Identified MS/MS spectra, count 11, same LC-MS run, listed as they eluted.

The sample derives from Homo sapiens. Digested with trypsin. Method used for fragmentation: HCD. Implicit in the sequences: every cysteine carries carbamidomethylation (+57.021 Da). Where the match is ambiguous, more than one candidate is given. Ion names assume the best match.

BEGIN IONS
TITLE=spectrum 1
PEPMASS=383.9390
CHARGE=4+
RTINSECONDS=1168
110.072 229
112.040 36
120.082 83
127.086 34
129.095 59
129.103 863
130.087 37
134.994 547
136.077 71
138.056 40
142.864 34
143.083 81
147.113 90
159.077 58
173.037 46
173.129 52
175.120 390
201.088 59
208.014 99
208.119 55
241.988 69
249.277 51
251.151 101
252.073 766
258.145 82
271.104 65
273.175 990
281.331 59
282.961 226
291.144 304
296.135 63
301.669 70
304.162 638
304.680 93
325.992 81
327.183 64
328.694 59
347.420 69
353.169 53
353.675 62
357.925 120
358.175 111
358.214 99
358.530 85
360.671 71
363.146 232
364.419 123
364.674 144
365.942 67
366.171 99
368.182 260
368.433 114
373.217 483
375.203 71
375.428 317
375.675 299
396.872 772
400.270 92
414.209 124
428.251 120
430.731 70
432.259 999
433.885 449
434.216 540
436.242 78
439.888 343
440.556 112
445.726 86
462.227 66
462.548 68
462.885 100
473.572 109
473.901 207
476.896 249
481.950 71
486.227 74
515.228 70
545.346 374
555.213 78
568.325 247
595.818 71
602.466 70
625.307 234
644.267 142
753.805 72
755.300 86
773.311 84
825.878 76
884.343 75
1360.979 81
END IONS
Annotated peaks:
175.120	y1
304.162	y2
432.259	y3
545.346	y4
273.175	y4++
373.217	y6++
430.731	y7++
358.530	y9+++
396.872	y10+++
439.888	y11+++
473.572	y12+++
208.119	y3-NH3++
328.694	y5-H2O++
Plausible peptides:
#1 NTEDRGDAEIKER, 99%
PTMs: none
Elemental formula: C60H101N21O26
Cleavages seen: 10 of 12

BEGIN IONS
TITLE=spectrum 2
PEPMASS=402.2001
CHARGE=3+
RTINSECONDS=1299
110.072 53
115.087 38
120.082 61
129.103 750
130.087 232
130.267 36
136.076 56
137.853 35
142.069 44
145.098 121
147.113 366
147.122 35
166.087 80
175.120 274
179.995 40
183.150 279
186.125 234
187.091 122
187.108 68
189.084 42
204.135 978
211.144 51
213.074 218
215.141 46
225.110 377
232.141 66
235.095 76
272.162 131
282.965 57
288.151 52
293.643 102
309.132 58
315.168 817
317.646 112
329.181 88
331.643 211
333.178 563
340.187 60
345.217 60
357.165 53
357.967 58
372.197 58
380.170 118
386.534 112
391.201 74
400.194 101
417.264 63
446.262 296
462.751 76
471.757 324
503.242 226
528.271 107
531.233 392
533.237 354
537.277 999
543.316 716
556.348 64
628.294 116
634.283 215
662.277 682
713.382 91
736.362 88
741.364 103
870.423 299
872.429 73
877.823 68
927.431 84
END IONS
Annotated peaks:
147.113	y1
204.135	y2
333.178	y3
446.262	y4
543.316	y5
272.162	y5++
471.757	y8++
537.277	y9++
533.237	b4
662.277	b5
331.643	b5++
380.170	b6++
129.103	y1-H2O
130.087	y1-NH3
186.125	y2-H2O
187.108	y2-NH3
315.168	y3-H2O
462.751	y8-H2O++
528.271	y9-H2O++
235.095	a2
391.201	a3
634.283	a5
183.150	internal PI-CO
211.144	internal PI
288.151	internal MR
340.187	internal EPI
400.194	internal RNE
531.233	internal MRNE
Plausible peptides:
#1 MMRNEPIEGK, 99%
PTMs: none
Elemental formula: C49H85N15O16S2
Cleavages seen: 8 of 9

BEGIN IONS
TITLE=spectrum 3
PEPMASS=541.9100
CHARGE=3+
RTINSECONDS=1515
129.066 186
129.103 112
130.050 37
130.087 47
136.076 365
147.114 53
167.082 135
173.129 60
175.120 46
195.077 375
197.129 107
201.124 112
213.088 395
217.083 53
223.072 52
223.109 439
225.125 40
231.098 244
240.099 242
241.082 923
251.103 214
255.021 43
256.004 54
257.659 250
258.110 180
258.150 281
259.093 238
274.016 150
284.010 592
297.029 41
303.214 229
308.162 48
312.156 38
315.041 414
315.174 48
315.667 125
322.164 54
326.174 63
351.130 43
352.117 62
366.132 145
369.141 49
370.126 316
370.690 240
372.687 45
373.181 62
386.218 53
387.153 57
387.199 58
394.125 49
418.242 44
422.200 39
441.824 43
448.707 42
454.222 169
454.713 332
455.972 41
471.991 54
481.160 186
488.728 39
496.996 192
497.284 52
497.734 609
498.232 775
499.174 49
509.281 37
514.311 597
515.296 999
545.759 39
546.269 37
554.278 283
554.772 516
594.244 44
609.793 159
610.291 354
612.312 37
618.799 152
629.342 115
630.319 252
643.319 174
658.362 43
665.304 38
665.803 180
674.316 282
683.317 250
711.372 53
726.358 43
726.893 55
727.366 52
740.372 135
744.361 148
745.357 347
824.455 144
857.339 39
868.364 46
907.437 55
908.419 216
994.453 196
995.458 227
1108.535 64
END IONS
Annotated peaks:
147.114	y1
303.214	y2
418.242	y3
515.296	y4
258.150	y4++
630.319	y5
315.667	y5++
745.357	y6
373.181	y6++
908.419	y7
454.713	y7++
995.458	y8
498.232	y8++
1108.535	y9
554.772	y9++
618.799	y10++
683.317	y11++
259.093	b2
129.103	y1-H2O
130.087	y1-NH3
497.284	y4-H2O
612.312	y5-H2O
545.759	y9-H2O++
609.793	y10-H2O++
610.291	y10-NH3++
674.316	y11-H2O++
241.082	b2-H2O
370.126	b3-H2O
499.174	b4-NH3
231.098	a2
173.129	internal LS-CO
201.124	internal LS
213.088	internal DP
223.109	internal SY-CO
240.099	internal EQ-H2O
251.103	internal SY
258.110	internal EQ
366.132	internal SYD
369.141	internal EEQ-H2O
387.153	internal EEQ
394.125	internal YDD
481.160	internal SYDD
136.076	immonium Y
Plausible peptides:
#1 EEEQLSYDDPN(+0.98)RK, 85%
#2 EEEQ(+0.98)LSYDDPNRK, 10%
Too few site-determining ions to place the modification firmly.
PTMs: deamidation on N11
Elemental formula: C67H102N18O29
Cleavages seen: 11 of 12

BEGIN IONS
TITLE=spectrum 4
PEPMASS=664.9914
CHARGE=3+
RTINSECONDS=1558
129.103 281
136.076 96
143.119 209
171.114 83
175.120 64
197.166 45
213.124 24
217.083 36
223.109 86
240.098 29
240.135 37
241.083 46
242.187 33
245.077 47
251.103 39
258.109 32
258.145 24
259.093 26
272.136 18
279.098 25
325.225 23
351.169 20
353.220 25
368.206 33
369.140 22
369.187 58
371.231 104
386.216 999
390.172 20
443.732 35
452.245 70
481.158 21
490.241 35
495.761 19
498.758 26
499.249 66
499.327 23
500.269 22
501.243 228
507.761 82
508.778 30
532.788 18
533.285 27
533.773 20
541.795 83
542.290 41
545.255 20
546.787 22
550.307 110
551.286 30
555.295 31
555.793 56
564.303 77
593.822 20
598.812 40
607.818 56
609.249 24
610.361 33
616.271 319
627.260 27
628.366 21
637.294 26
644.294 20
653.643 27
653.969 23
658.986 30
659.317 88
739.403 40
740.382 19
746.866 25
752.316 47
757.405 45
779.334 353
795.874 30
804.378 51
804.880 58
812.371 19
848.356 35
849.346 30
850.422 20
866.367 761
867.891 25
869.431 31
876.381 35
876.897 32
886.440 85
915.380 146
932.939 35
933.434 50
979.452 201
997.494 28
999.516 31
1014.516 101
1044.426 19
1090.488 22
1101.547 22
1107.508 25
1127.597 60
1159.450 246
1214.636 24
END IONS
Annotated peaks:
175.120	y1
386.216	y3
501.243	y4
616.271	y5
779.334	y6
390.172	y6++
866.367	y7
979.452	y8
1107.508	y9
932.939	y15++
242.187	b2
371.231	b3
499.327	b4
628.366	b5
757.405	b6
443.732	b7++
1014.516	b8
507.761	b8++
1127.597	b9
564.303	b9++
1214.636	b10
607.818	b10++
746.866	b12++
804.378	b13++
272.136	y2-NH3
368.206	y3-H2O
369.187	y3-NH3
848.356	y7-H2O
849.346	y7-NH3
1090.488	y9-NH3
545.255	y9-H2O++
353.220	b3-H2O
610.361	b5-H2O
739.403	b6-H2O
740.382	b6-NH3
869.431	b7-NH3
997.494	b8-NH3
498.758	b8-H2O++
499.249	b8-NH3++
555.295	b9-H2O++
555.793	b9-NH3++
598.812	b10-H2O++
658.986	precursor-H2O+++
659.317	precursor-NH3+++
223.109	internal SY-CO
240.098	internal EQ-H2O
240.135	internal EK-H2O
241.083	internal EE-H2O
251.103	internal SY
258.109	internal EQ
258.145	internal EK
259.093	internal EE
279.098	internal YD
481.158	internal SYDD
136.076	immonium Y
804.880	b13++ isotope
933.434	y15++ isotope
Plausible peptides:
#1 KIEKEEEQLSYDDPNR, 99%
PTMs: none
Elemental formula: C84H133N23O33
Cleavages seen: 14 of 15

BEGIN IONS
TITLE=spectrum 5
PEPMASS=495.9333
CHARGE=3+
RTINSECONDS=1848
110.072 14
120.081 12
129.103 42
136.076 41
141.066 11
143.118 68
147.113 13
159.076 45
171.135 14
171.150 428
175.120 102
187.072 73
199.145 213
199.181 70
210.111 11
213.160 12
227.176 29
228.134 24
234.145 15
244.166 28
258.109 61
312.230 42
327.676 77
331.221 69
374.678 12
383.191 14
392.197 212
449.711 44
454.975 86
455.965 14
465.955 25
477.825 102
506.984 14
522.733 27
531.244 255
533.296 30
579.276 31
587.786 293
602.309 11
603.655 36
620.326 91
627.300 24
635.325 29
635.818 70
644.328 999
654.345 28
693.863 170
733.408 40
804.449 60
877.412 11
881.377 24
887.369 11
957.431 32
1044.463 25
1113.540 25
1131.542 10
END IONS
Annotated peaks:
175.120	y1
331.221	y2
654.345	y5
327.676	y5++
392.197	y6++
449.711	y7++
531.244	y8++
587.786	y9++
644.328	y10++
693.863	y11++
199.145	b2
312.230	b3
383.191	y6-H2O++
522.733	y8-NH3++
579.276	y9-NH3++
635.325	y10-H2O++
635.818	y10-NH3++
171.150	a2
159.076	internal GE-CO
187.072	internal GE
199.181	internal LL-CO
213.160	internal VL
227.176	internal LL
110.072	immonium H
136.076	immonium Y
Plausible peptides:
#1 VVLLYDEHGERR, 99%
PTMs: none
Elemental formula: C65H104N20O20
Cleavages seen: 9 of 11

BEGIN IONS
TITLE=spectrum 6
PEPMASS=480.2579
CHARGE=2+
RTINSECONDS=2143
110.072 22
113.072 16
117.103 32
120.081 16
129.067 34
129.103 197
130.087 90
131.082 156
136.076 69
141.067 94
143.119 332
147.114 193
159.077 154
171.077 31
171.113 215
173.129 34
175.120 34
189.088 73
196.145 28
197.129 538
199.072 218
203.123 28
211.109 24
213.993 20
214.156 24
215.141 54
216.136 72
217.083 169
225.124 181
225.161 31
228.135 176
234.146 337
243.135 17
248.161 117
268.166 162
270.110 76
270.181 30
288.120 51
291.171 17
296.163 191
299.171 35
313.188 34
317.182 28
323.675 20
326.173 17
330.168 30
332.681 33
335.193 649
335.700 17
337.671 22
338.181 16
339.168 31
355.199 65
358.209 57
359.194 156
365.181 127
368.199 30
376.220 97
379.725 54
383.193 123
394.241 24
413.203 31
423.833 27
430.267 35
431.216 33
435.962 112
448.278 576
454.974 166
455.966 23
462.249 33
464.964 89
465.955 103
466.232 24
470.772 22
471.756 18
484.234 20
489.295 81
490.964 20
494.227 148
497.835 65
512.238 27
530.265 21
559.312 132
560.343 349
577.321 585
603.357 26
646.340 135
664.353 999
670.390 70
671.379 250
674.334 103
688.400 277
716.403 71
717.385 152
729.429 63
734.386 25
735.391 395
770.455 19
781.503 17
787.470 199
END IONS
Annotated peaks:
147.114	y1
234.146	y2
335.193	y3
448.278	y4
577.321	y5
664.353	y6
332.681	y6++
735.391	y7
368.199	y7++
225.124	b2
296.163	b3
383.193	b4
512.238	b5
129.103	y1-H2O
130.087	y1-NH3
216.136	y2-H2O
317.182	y3-H2O
430.267	y4-H2O
559.312	y5-H2O
646.340	y6-H2O
323.675	y6-H2O++
717.385	y7-H2O
359.194	y7-H2O++
365.181	b4-H2O
494.227	b5-H2O
197.129	a2
268.166	a3
355.199	a4
131.082	internal AS-CO
141.067	internal AS-H2O
159.077	internal AS
171.077	internal TS-H2O
189.088	internal TS
199.072	internal SE-H2O
215.141	internal IT
217.083	internal SE
243.135	internal EI
270.110	internal ASE-H2O
288.120	internal ASE
330.168	internal SEI
431.216	internal SEIT
Plausible peptides:
#1 (-17.03)-QLASEITSK, 99%
PTMs: cyclisation to pyroglutamate on the N-terminus
Elemental formula: C41H70N10O16
Cleavages seen: 7 of 8

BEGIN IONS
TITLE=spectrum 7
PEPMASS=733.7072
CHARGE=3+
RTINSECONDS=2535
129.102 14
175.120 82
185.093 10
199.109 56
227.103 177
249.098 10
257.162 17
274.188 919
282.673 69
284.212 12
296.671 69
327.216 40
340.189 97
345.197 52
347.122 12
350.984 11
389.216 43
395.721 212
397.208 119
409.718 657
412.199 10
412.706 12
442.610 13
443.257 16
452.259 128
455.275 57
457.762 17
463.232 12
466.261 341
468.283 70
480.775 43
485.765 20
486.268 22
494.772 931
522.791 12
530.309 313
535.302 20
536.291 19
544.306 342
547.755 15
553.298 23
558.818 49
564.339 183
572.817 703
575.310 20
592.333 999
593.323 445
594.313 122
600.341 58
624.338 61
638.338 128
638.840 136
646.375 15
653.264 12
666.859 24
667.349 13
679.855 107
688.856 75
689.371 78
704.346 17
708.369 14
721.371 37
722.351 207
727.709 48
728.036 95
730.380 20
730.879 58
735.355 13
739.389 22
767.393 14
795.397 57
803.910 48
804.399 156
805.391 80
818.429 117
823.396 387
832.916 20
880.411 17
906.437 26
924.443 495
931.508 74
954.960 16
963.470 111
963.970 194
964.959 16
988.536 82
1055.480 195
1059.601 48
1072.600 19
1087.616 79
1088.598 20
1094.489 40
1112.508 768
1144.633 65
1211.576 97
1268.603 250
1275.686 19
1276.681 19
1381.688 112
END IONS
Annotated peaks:
175.120	y1
274.188	y2
389.216	y3
536.291	y4
722.351	y6
823.396	y7
412.199	y7++
924.443	y8
1055.480	y9
1112.508	y10
1211.576	y11
1268.603	y12
1381.688	y13
804.399	y15++
327.216	b3
455.275	b4
592.333	b5
296.671	b5++
345.197	b6++
818.429	b7
409.718	b7++
931.508	b8
466.261	b8++
988.536	b9
494.772	b9++
1087.616	b10
544.306	b10++
1144.633	b11
572.817	b11++
638.338	b12++
688.856	b13++
739.389	b14++
803.910	b15++
963.470	b18++
257.162	y2-NH3
704.346	y6-H2O
805.391	y7-H2O
906.437	y8-H2O
1094.489	y10-H2O
547.755	y10-H2O++
575.310	b5-NH3
485.765	b9-H2O++
535.302	b10-H2O++
679.855	b13-H2O++
730.380	b14-H2O++
730.879	b14-NH3++
795.397	b15-NH3++
954.960	b18-NH3++
564.339	a5
727.709	precursor-H2O+++
728.036	precursor-NH3+++
199.109	internal PE-CO
227.103	internal PE
340.189	internal PEL
397.208	internal PELG
553.298	internal PELGVG
486.268	b9-H2O++ isotope
638.840	b12++ isotope
963.970	b18++ isotope
Plausible peptides:
#1 GIRQHPELGVGMTTEGFDVR, 99%
PTMs: none
Elemental formula: C94H151N29O30S
Cleavages seen: 17 of 19

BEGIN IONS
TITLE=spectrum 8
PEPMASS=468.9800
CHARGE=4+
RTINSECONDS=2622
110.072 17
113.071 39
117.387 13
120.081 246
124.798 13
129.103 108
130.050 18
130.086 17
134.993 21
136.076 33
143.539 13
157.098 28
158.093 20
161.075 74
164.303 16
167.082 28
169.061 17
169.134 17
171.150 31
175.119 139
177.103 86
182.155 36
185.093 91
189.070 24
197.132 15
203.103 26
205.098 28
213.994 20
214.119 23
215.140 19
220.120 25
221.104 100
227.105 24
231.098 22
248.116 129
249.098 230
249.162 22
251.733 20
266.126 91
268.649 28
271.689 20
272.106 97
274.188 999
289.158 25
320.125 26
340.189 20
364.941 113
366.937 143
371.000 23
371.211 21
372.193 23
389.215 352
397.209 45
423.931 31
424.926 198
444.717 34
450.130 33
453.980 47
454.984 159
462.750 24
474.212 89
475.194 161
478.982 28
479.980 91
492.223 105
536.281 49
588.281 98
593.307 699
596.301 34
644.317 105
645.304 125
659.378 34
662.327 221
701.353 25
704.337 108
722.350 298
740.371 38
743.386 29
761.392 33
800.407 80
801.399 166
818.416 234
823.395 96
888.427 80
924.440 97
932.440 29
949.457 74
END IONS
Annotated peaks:
175.119	y1
274.188	y2
389.215	y3
536.281	y4
268.649	y4++
593.307	y5
722.350	y6
823.395	y7
924.440	y8
266.126	b2
492.223	b4
662.327	b6
761.392	b7
818.416	b8
949.457	b9
158.093	y1-NH3
372.193	y3-NH3
704.337	y6-H2O
248.116	b2-H2O
249.098	b2-NH3
474.212	b4-H2O
475.194	b4-NH3
588.281	b5-NH3
644.317	b6-H2O
645.304	b6-NH3
743.386	b7-H2O
800.407	b8-H2O
801.399	b8-NH3
932.440	b9-NH3
129.103	internal GV-CO
157.098	internal GV
161.075	internal GM-CO
177.103	internal GF-CO
185.093	internal TT-H2O
189.070	internal GM
203.103	internal TT
205.098	internal GF
214.119	internal GVG
227.105	internal PE
231.098	internal TE
320.125	internal GFD
340.189	internal PEL
397.209	internal PELG
110.072	immonium H
120.081	immonium F
Plausible peptides:
#1 QHPELGVGMTTEGFDVR, 99%
PTMs: none
Elemental formula: C80H125N23O27S
Cleavages seen: 13 of 16

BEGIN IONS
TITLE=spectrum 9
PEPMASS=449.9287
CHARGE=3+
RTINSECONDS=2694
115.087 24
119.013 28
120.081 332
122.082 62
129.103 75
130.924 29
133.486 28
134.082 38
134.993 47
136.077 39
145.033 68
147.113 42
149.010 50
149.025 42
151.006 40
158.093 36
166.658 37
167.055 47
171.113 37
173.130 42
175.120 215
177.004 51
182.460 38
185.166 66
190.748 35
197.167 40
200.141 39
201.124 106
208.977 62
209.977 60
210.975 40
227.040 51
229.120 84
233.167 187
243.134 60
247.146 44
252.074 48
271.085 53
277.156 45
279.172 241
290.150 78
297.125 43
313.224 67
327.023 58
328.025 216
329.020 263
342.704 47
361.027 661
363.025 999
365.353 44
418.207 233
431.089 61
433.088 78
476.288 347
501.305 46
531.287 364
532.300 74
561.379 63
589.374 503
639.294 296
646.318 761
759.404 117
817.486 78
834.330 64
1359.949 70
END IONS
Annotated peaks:
175.120	y1
290.150	y2
418.207	y3
531.287	y4
646.318	y5
759.404	y6
200.141	b2
313.224	b3
476.288	b4
589.374	b5
817.486	b7
158.093	y1-NH3
561.379	a5
136.077	immonium Y
Plausible peptides:
#1 KAIYILDLQDR, 99%
PTMs: none
Elemental formula: C61H102N16O18
Cleavages seen: 9 of 10

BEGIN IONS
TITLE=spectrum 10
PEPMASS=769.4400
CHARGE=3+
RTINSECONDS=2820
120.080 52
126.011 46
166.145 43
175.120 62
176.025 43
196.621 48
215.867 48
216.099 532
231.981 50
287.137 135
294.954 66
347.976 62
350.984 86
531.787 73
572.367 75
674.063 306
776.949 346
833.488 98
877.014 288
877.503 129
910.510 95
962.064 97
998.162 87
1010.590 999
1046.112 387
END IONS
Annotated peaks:
175.120	y1
572.367	y5
776.949	y15++
833.488	y16++
877.014	y17++
962.064	y19++
1010.590	y20++
674.063	y20+++
1046.112	y21++
216.099	b2
287.137	b3
Plausible peptides:
#1 SQAPGISLPGVLVGNKTDLAGRR, 90%
PTMs: none
Elemental formula: C99H172N32O31
Cleavages seen: 8 of 22

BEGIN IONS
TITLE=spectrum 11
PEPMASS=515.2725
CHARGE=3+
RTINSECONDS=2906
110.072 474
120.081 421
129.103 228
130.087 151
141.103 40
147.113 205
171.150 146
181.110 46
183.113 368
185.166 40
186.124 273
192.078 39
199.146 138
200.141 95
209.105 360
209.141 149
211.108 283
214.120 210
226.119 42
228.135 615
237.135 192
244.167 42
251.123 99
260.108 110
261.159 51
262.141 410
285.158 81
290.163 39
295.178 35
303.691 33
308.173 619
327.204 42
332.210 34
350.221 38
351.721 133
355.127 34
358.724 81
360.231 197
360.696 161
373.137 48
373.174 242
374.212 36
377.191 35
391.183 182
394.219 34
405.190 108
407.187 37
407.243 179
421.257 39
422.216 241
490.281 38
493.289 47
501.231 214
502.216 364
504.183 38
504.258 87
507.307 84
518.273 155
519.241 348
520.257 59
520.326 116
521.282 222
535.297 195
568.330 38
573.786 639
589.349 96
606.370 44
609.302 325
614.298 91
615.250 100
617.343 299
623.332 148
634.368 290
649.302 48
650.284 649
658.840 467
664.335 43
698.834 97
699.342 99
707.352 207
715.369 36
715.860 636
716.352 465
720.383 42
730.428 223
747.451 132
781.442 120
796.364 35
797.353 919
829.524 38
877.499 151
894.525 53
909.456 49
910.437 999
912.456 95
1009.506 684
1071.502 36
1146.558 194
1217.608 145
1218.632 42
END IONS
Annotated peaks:
147.113	y1
262.141	y2
391.183	y3
519.241	y4
650.284	y5
797.353	y6
910.437	y7
1009.506	y8
1146.558	y9
573.786	y9++
1217.608	y10
609.302	y10++
658.840	y11++
715.860	y12++
228.135	b2
327.204	b3
535.297	b5
634.368	b6
747.451	b7
894.525	b8
699.342	b12++
129.103	y1-H2O
130.087	y1-NH3
373.174	y3-H2O
501.231	y4-H2O
502.216	y4-NH3
251.123	y4-H2O++
707.352	y12-NH3++
211.108	b2-NH3
518.273	b5-NH3
617.343	b6-NH3
730.428	b7-NH3
877.499	b8-NH3
200.141	a2
507.307	a5
606.370	a6
181.110	internal AH-CO
186.124	internal NV-CO
209.105	internal AH
209.141	internal HV-CO
214.120	internal NV
237.135	internal HV
260.108	internal MQ
261.159	internal LF
285.158	internal NVA
308.173	internal VAH
350.221	internal HVL
355.127	internal QEN(+0.98)-H2O
360.231	internal VLF
373.137	internal QEN(+0.98)
407.243	internal VAHV
421.257	internal AHVL
422.216	internal NVAH
520.257	internal LFMQ
110.072	immonium H
120.081	immonium F
Plausible peptides:
#1 LNVAHVLFMQEN(+0.98)K, 99%
PTMs: deamidation on N12
Elemental formula: C69H110N18O20S
Cleavages seen: 12 of 12